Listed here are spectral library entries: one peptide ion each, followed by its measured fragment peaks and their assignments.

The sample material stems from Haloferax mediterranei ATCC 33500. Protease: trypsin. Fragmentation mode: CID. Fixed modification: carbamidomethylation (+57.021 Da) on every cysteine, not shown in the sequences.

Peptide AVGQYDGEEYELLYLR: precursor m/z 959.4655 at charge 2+
m/z:72.0803; rel:470; annotation:immonium V
m/z:75.0566; rel:179
m/z:86.0965; rel:644; annotation:immonium L/I
m/z:112.0819; rel:268
m/z:143.1171; rel:675; annotation:a2
m/z:145.0997; rel:297
m/z:158.0909; rel:154; annotation:y1-NH3
m/z:169.0561; rel:393
m/z:171.1128; rel:653; annotation:b2
m/z:175.1172; rel:482; annotation:y1
m/z:186.0854; rel:577
m/z:187.0831; rel:153
m/z:188.1057; rel:160
m/z:199.1810; rel:239
m/z:229.1239; rel:139
m/z:245.1565; rel:230
m/z:252.1380; rel:254
m/z:285.1585; rel:199
m/z:288.2027; rel:999; annotation:y2
m/z:321.1515; rel:161
m/z:328.1998; rel:186; annotation:a4
m/z:341.1230; rel:150
m/z:349.1431; rel:410
m/z:355.1613; rel:136
m/z:356.1919; rel:302; annotation:b4
m/z:366.1470; rel:143
m/z:379.1833; rel:181
m/z:415.1718; rel:301
m/z:427.2341; rel:160
m/z:451.2645; rel:508; annotation:y3
m/z:491.2454; rel:145
m/z:492.2567; rel:262
m/z:493.3017; rel:275
m/z:502.2288; rel:310; annotation:b5-NH3
m/z:519.2532; rel:308; annotation:b5
m/z:561.2953; rel:131
m/z:564.3480; rel:428; annotation:y4
m/z:574.2661; rel:157
m/z:598.3290; rel:250
m/z:606.8074; rel:238
m/z:616.2734; rel:127; annotation:b6-H2O
m/z:624.7958; rel:162
m/z:633.2174; rel:187
m/z:634.2833; rel:175; annotation:b6
m/z:648.3390; rel:159
m/z:656.2629; rel:133
m/z:677.4212; rel:188; annotation:y5
m/z:678.4358; rel:170
m/z:679.3777; rel:142
m/z:704.2377; rel:196
m/z:734.3300; rel:162
m/z:764.2877; rel:217
m/z:766.2539; rel:320
m/z:778.8093; rel:233
m/z:794.8958; rel:148
m/z:809.3741; rel:191
m/z:841.4285; rel:166
m/z:842.3192; rel:173
m/z:843.3976; rel:376
m/z:845.8893; rel:207; annotation:y13++
m/z:860.4136; rel:136
m/z:874.4232; rel:406; annotation:y14++
m/z:874.9074; rel:135
m/z:876.9535; rel:338
m/z:901.8068; rel:188
m/z:908.9175; rel:342
m/z:912.4487; rel:203
m/z:913.1561; rel:153
m/z:913.2748; rel:140
m/z:913.4077; rel:274
m/z:916.9445; rel:152
m/z:924.4308; rel:215
m/z:930.4023; rel:138
m/z:936.8693; rel:213
m/z:938.3146; rel:147
m/z:942.3454; rel:185
m/z:944.1116; rel:165
m/z:945.7877; rel:201
m/z:949.3969; rel:148; annotation:b9
m/z:950.1959; rel:146
m/z:950.6473; rel:194
m/z:950.9280; rel:270
m/z:950.9707; rel:236
m/z:961.5349; rel:128
m/z:969.5405; rel:209; annotation:y7
m/z:984.4470; rel:193
m/z:984.7365; rel:172
m/z:998.8866; rel:181
m/z:1022.5215; rel:133
m/z:1061.1559; rel:180
m/z:1138.2747; rel:161
m/z:1216.4987; rel:149
m/z:1217.2274; rel:248
m/z:1223.4722; rel:217; annotation:b11-H2O
m/z:1284.6484; rel:231; annotation:y10
m/z:1297.5795; rel:128
m/z:1297.6973; rel:133
m/z:1399.6637; rel:362; annotation:y11
m/z:1467.6632; rel:296; annotation:b13
m/z:1562.7355; rel:280; annotation:y12
Certainty: confident